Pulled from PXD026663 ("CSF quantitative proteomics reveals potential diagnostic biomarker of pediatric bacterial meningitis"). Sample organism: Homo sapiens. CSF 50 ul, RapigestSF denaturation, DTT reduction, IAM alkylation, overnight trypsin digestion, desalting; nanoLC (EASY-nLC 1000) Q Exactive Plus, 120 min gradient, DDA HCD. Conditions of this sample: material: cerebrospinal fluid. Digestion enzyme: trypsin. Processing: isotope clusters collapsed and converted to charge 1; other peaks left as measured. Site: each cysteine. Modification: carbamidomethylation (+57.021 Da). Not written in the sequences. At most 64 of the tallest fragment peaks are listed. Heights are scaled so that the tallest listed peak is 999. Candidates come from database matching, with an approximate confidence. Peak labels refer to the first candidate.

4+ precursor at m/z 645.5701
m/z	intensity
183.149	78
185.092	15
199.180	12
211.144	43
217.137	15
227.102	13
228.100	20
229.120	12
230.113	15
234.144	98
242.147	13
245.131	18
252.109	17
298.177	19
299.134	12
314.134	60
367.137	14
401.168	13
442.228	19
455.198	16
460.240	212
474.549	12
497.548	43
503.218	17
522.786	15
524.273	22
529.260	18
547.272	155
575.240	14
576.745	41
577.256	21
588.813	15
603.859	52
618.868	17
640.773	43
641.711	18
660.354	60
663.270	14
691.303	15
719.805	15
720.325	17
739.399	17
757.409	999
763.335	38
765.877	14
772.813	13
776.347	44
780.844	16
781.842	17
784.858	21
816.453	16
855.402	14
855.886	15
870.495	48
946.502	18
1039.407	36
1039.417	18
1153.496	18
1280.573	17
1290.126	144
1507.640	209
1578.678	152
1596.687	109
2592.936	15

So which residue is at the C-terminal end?
Lysine, K.

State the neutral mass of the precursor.
In daltons, 2578.251, from (m/z − 1.00728) × 4.

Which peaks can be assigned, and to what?
y2+ +SK	234.144
y4+ +PE	460.240
y5+ +S	547.272
y6+ +L	660.354
y7+ +P	757.409
y8+ +L	870.495
b2+ +HN	252.109
b3+ +D	367.137
b9+	1039.407
b10++ +I	576.745
b11++ +Q	640.773
b12++ +T	691.303
b13++ +G	719.805
b14++ +S	763.335
b15+ +A	1596.687
y4-H2O+	442.228
y5-H2O+	529.260
y7-H2O+	739.399
b14-H2O+	1507.640
b15-H2O+	1578.678
parent++	1290.126
int. LP-CO	183.149
int. SP	185.092
int. LP	211.144
int. PE	227.102
int. DI	229.120
int. QT	230.113
int. PLS	298.177
int. SPE	314.134
int. SPES	401.168
int. PLSPE	524.273

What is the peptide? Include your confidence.
HNDGKEENDIQTGSALLPLSPESK
Probability: 0.99